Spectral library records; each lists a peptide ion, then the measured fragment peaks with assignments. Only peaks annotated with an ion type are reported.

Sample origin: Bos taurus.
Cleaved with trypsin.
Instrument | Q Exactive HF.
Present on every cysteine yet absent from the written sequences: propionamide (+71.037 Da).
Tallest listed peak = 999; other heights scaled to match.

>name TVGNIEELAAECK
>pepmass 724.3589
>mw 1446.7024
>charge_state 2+
Mz=129.103; int=104; id=y1-H2O
Mz=130.086; int=43; id=y1-NH3
Mz=147.114; int=49; id=y1
Mz=172.072; int=113; id=GN internal
Mz=173.128; int=999; id=a2
Mz=201.123; int=409; id=b2
Mz=258.145; int=85; id=b3
Mz=321.157; int=252; id=y2
Mz=372.187; int=119; id=b4
Mz=432.187; int=55; id=y3-H2O
Mz=450.202; int=115; id=y3
Mz=468.245; int=63; id=b5-NH3
Mz=485.270; int=59; id=b5
Mz=521.237; int=204; id=y4
Mz=592.273; int=220; id=y5
Mz=705.358; int=163; id=y6
Mz=834.401; int=136; id=y7
Mz=945.432; int=59; id=y8-H2O
Mz=963.446; int=345; id=y8
Mz=1076.527; int=120; id=y9
Mz=1247.590; int=320; id=y11
//
Confidence: very strong

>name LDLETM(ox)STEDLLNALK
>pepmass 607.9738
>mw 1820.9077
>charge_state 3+
Mz=129.102; int=237; id=y1-H2O
Mz=130.086; int=197; id=y1-NH3
Mz=147.113; int=307; id=y1
Mz=186.089; int=131; id=NA internal
Mz=199.180; int=999; id=LL-CO internal
Mz=201.123; int=634; id=a2
Mz=213.087; int=224; id=ET-H2O internal
Mz=227.175; int=837; id=LL internal
Mz=229.118; int=730; id=b2
Mz=231.098; int=250; id=ET internal
Mz=249.090; int=139; id=TM(ox) internal
Mz=260.196; int=201; id=y2
Mz=299.171; int=236; id=LNA internal
Mz=342.200; int=131; id=b3
Mz=445.278; int=445; id=y4
Mz=471.248; int=147; id=b4
Mz=558.359; int=557; id=y5
Mz=671.443; int=192; id=y6
Mz=786.477; int=594; id=y7
Mz=915.519; int=426; id=y8
//
Confidence: very strong

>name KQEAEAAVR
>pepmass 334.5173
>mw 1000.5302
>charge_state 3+
Mz=72.081; int=387; id=Imm-V
Mz=84.045; int=531; id=Imm-E-H2O
Mz=84.081; int=999; id=Imm-K-NH3
Mz=101.071; int=143; id=Imm-Q
Mz=102.055; int=778; id=Imm-E
Mz=112.087; int=100; id=Imm-R-NH3
Mz=120.081; int=230; id=b2-H2O++
Mz=158.092; int=112; id=y1-NH3
Mz=175.119; int=784; id=y1
Mz=240.132; int=114; id=b2-NH3
Mz=257.161; int=205; id=b2
Mz=274.187; int=469; id=y2
Mz=329.144; int=119; id=QEA internal
Mz=345.224; int=694; id=y3
Mz=386.203; int=228; id=b3
Mz=416.262; int=664; id=y4
Mz=457.242; int=348; id=b4
Mz=527.293; int=221; id=y5-H2O
Mz=586.284; int=158; id=b5
//
Confidence: very strong